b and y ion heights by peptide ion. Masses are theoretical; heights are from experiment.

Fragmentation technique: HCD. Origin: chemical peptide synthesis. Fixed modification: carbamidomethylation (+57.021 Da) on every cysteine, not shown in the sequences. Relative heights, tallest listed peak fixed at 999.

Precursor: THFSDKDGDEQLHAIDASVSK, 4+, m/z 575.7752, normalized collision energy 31
- 147.1128:327 <y1>
- 234.1448:573 <y2>
- 239.1139:999 <b2>
- 333.2133:70 <y3>
- 386.1823:248 <b3>
- 416.1852:84 <b7²⁺>
- 420.2453:66 <y4>
- 464.2484:139 <y9²⁺>
- 473.2143:52 <b4>
- 491.2824:160 <y5>
- 502.2094:29 <b9²⁺>
- 504.2234:126 <b13³⁺>
- 520.7904:45 <y10²⁺>
- 527.9025:64 <b14³⁺>
- 571.6198:46 <y16³⁺>
- 603.9395:116 <b16³⁺>
- 606.3093:235 <y6>
- 609.9622:25 <y17³⁺>
- 630.7600:70 <b11²⁺>
- 638.9728:84 <y18³⁺>
- 649.3409:92 <y12²⁺>
- 687.3021:66 <b12²⁺>
- 687.9956:252 <y19³⁺>
- 706.8544:49 <y13²⁺>
- 719.3934:221 <y7>
- 735.3652:154 <y14²⁺>
- 790.4305:273 <y8>
- 792.8787:126 <y15²⁺>
- 905.4056:55 <b16²⁺>
- 914.4396:35 <y17²⁺>
- 927.4894:106 <y9>
- 940.9241:37 <b17²⁺>
- 984.4401:27 <b18²⁺>

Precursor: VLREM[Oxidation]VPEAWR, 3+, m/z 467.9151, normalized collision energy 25
- 175.1190:16 <y1>
- 213.1598:25 <b2>
- 216.6213:2 <y3²⁺>
- 249.6554:4 <b4²⁺>
- 323.1731:307 <b5²⁺>
- 329.6690:646 <y5²⁺>
- 361.1983:21 <y2>
- 369.2609:13 <b3>
- 372.7073:74 <b6²⁺>
- 379.2032:8 <y6²⁺>
- 421.2336:16 <b7²⁺>
- 432.2354:142 <y3>
- 485.7549:10 <b8²⁺>
- 498.3035:18 <b4>
- 521.2735:2 <b9²⁺>
- 561.2780:143 <y4>
- 595.2928:133 <y9²⁺>
- 645.3389:397 <b5>
- 651.8348:166 <y10²⁺>
- 658.3307:999 <y5>
- 744.4073:241 <b6>
- 757.3992:15 <y6>
- 970.5026:2 <b8>
- 1041.5398:1 <b9>

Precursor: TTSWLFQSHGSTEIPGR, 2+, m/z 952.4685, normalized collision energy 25
- 175.1190:88 <y1>
- 329.1932:999 <y3>
- 442.2773:181 <y4>
- 589.2980:128 <b5>
- 714.8651:250 <y13²⁺>
- 816.4210:510 <y8>
- 851.4208:188 <y15²⁺>
- 1040.5120:385 <y10>
- 1088.5160:193 <b9>
- 1168.5706:283 <y11>
- 1315.6389:431 <y12>
- 1462.6598:119 <b13>
- 1575.7438:529 <b14>

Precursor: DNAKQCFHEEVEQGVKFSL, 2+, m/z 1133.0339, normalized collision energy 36
- 110.0706:287 <imm(H)>
- 219.1339:126 <y2>
- 230.0771:883 <b2>
- 301.1143:400 <b3>
- 429.2092:150 <b4>
- 494.2973:999 <y4>
- 557.2678:282 <b5>
- 565.7378:159 <b9²⁺>
- 630.2591:479 <b10²⁺>
- 650.3872:152 <y6>
- 679.7933:216 <b11²⁺>
- 744.3146:139 <b12²⁺>
- 808.3439:143 <b13²⁺>
- 836.8546:298 <b14²⁺>
- 864.3669:228 <b7>
- 886.3889:173 <b15²⁺>
- 1001.4258:374 <b8>
- 1130.4684:177 <b9>
- 1259.5110:254 <b10>

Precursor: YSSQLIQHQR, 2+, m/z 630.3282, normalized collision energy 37
- 175.1190:256 <y1>
- 251.1026:312 <b2>
- 303.1775:287 <y2>
- 338.1347:12 <b3>
- 341.1932:42 <y5²⁺>
- 397.7352:62 <y6²⁺>
- 440.2365:477 <y3>
- 461.7645:15 <y7²⁺>
- 466.1932:74 <b4>
- 505.2805:109 <y8²⁺>
- 548.7965:94 <y9²⁺>
- 568.2950:807 <y4>
- 579.2773:65 <b5>
- 681.3791:999 <y5>
- 692.3614:27 <b6>
- 794.4631:755 <y6>
- 922.5217:213 <y7>
- 1009.5538:393 <y8>
- 1096.5858:199 <y9>

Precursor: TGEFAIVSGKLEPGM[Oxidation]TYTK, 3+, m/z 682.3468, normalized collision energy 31
- 147.1128:91 <y1>
- 159.0764:597 <b2>
- 248.1605:98 <y2>
- 288.1190:817 <b3>
- 407.1942:251 <y7²⁺>
- 411.2238:59 <y3>
- 435.1874:127 <b4>
- 506.2245:260 <b5>
- 512.2715:75 <y4>
- 592.3050:81 <y10²⁺>
- 619.3086:111 <b6>
- 620.8157:168 <y11²⁺>
- 664.3317:379 <y12²⁺>
- 713.8660:464 <y13²⁺>
- 716.3284:90 <y6>
- 718.3770:36 <b7>
- 770.4080:441 <y14²⁺>
- 805.9266:413 <y15²⁺>
- 813.3811:999 <y7>
- 862.4305:43 <b9>
- 879.4608:392 <y16²⁺>
- 942.4237:200 <y8>
- 943.9821:106 <y17²⁺>
- 972.4928:153 <y18²⁺>
- 1055.5078:258 <y9>
- 1240.6241:46 <y11>
- 1327.6562:148 <y12>
- 1426.7246:48 <y13>

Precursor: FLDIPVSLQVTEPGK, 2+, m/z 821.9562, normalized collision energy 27
- 147.1128:2 <y1>
- 204.1343:3 <y2>
- 261.1598:124 <b2>
- 301.1870:113 <y3>
- 376.1867:708 <b3>
- 430.2296:18 <y4>
- 489.2708:78 <b4>
- 529.2980:2 <y10²⁺>
- 531.2773:30 <y5>
- 577.8244:156 <y11²⁺>
- 586.3235:4 <b5>
- 630.3457:26 <y6>
- 634.3665:33 <y12²⁺>
- 685.3920:8 <b6>
- 758.4043:34 <y7>
- 772.4240:10 <b7>
- 871.4883:26 <y8>
- 885.5081:3 <b8>
- 958.5204:81 <y9>
- 1013.5666:3 <b9>
- 1057.5887:38 <y10>
- 1112.6350:7 <b10>
- 1154.6416:999 <y11>
- 1213.6827:3 <b11>
- 1267.7256:27 <y12>
- 1342.7253:9 <b12>
- 1382.7526:86 <y13>

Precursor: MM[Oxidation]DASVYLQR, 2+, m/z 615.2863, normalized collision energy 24
- 175.1190:125 <y1>
- 279.0832:330 <b2>
- 303.1775:86 <y2>
- 394.1101:205 <b3>
- 416.2616:151 <y3>
- 465.1472:185 <b4>
- 549.7661:176 <y9²⁺>
- 552.1793:46 <b5>
- 579.3250:404 <y4>
- 651.2477:39 <b6>
- 678.3933:165 <y5>
- 765.4254:481 <y6>
- 836.4625:238 <y7>
- 951.4894:999 <y8>
- 1098.5248:61 <y9>

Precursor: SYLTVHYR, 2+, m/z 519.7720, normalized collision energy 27
- 175.1190:60 <y1>
- 251.1026:727 <b2>
- 287.6584:34 <y4²⁺>
- 338.1823:265 <y2>
- 364.1867:145 <b3>
- 394.7243:566 <y6²⁺>
- 465.2344:94 <b4>
- 475.2412:414 <y3>
- 476.2560:194 <y7²⁺>
- 564.3028:11 <b5>
- 574.3096:358 <y4>
- 675.3573:999 <y5>
- 701.3617:35 <b6>
- 788.4413:786 <y6>
- 864.4250:13 <b7>
- 951.5047:10 <y7>

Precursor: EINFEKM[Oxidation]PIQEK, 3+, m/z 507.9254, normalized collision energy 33
- 147.1128:260 <y1>
- 243.1339:121 <b2>
- 259.1526:14 <y4²⁺>
- 276.1554:97 <y2>
- 307.6790:135 <y5²⁺>
- 357.1768:18 <b3>
- 381.1951:29 <b6²⁺>
- 381.1967:29 <y6²⁺>
- 404.2140:214 <y3>
- 445.2442:161 <y7²⁺>
- 504.2453:20 <b4>
- 509.7655:135 <y8²⁺>
- 517.2980:131 <y4>
- 583.2997:228 <y9²⁺>
- 614.3508:999 <y5>
- 640.3212:337 <y10²⁺>
- 696.8632:38 <y11²⁺>
- 761.3828:261 <b6>
- 761.3862:261 <y6>
- 889.4811:127 <y7>
- 1018.5237:47 <y8>

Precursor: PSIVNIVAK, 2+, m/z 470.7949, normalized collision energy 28
- 147.1128:108 <y1>
- 185.0921:342 <b2>
- 218.1499:183 <y2>
- 298.1761:116 <b3>
- 317.2183:93 <y3>
- 397.2445:55 <b4>
- 430.3024:36 <y4>
- 511.2875:76 <b5>
- 544.3453:178 <y5>
- 624.3715:160 <b6>
- 643.4138:446 <y6>
- 723.4399:37 <b7>
- 756.4978:498 <y7>
- 794.4771:17 <b8>
- 843.5298:999 <y8>

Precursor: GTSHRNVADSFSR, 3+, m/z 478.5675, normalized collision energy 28
- 159.0764:131 <b2>
- 175.1190:103 <y1>
- 327.1593:273 <b6²⁺>
- 376.6935:475 <b7²⁺>
- 383.1674:63 <b4>
- 409.2194:119 <y3>
- 412.2121:307 <b8²⁺>
- 469.7256:387 <b9²⁺>
- 496.2514:454 <y4>
- 513.2416:115 <b10²⁺>
- 526.2676:259 <y9²⁺>
- 594.7971:401 <y10²⁺>
- 611.2784:692 <y5>
- 638.3130:999 <y11²⁺>
- 653.3114:102 <b6>
- 682.3155:473 <y6>
- 781.3839:74 <y7>

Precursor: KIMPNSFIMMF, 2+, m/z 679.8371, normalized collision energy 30
- 166.0863:482 <y1>
- 242.1863:25 <b2>
- 297.1267:618 <y2>
- 373.2268:209 <b3>
- 409.7151:89 <b7²⁺>
- 428.1672:94 <y3>
- 466.2571:149 <b8²⁺>
- 531.7773:107 <b9²⁺>
- 584.3225:25 <b5>
- 597.2976:37 <b10²⁺>
- 671.3545:85 <b6>
- 818.4229:313 <b7>
- 931.5070:840 <b8>
- 1062.5475:999 <b9>
- 1193.5880:198 <b10>

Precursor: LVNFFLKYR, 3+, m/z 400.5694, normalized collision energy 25
- 175.1190:28 <y1>
- 213.1598:88 <b2>
- 233.6423:4 <y3²⁺>
- 290.1843:7 <y4²⁺>
- 327.2027:10 <b3>
- 338.1823:77 <y2>
- 363.7185:80 <y5²⁺>
- 437.2527:203 <y6²⁺>
- 466.2773:119 <y3>
- 474.2711:6 <b4>
- 494.2742:999 <y7²⁺>
- 543.8083:685 <y8²⁺>
- 579.3613:172 <y4>
- 621.3395:3 <b5>
- 726.4297:255 <y5>
- 873.4981:74 <y6>
- 987.5411:14 <y7>